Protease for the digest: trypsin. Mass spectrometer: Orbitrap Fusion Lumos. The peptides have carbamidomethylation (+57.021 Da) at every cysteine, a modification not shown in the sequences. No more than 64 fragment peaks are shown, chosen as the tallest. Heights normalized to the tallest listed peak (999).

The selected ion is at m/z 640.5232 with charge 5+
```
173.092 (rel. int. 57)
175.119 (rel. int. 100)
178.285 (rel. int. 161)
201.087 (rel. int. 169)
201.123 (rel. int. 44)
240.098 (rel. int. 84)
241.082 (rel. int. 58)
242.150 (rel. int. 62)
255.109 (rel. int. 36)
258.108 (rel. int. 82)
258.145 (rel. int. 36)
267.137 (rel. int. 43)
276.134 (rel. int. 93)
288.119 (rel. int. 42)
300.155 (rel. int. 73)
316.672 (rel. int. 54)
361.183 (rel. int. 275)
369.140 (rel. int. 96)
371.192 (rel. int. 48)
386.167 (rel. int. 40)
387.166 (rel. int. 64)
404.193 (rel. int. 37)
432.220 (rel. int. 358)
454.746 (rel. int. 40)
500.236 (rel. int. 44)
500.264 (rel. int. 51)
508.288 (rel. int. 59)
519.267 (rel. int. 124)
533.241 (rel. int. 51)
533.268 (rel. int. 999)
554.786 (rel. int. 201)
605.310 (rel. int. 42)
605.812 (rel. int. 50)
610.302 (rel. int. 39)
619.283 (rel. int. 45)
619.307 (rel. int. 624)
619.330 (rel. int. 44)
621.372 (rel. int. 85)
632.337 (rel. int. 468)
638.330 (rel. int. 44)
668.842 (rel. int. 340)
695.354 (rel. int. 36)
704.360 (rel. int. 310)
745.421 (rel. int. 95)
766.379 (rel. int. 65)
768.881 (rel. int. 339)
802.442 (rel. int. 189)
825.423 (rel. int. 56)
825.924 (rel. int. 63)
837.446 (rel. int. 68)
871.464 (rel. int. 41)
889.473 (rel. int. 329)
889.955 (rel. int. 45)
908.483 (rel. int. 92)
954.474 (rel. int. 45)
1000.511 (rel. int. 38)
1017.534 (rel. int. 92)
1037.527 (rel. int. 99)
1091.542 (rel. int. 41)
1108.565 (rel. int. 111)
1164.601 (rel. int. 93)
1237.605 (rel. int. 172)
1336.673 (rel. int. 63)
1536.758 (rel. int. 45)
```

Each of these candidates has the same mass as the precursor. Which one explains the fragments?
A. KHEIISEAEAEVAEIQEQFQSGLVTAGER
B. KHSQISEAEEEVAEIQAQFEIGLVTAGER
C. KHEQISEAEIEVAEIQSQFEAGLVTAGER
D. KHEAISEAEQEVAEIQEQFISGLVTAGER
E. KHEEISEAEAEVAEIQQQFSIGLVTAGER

Best fit: A

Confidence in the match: 99%
Matched peaks:
mz,ion
173.092,internal TA
175.119,y1
201.087,internal EA
201.123,internal IS
240.098,internal QE-H2O
242.150,internal IQ
258.108,internal QE
258.145,internal SGL
267.137,y5++
276.134,internal QF
288.119,internal SEA
300.155,internal AEV
316.672,y6++
361.183,y3
371.192,internal EIQ
386.167,internal QEQ
404.193,internal QFQ
432.220,y4
454.746,b8++
500.236,internal EIQE
500.264,y10-H2O++
508.288,b4
519.267,b9++
533.268,y5
554.786,b10++
610.302,b11-H2O++
619.307,b11++
621.372,b5
632.337,y6
668.842,b12++
695.354,b13-H2O++
704.360,b13++
745.421,y7
766.379,y14-H2O++
768.881,b14++
802.442,y8
825.423,b15++
825.924,b15++ iso1
837.446,b7
871.464,y9-H2O
889.473,y9
908.483,b8
1000.511,y10-NH3
1017.534,y10
1037.527,b9
1091.542,b19++
1108.565,b10
1164.601,y11
1237.605,b11
1336.673,b12
1536.758,b14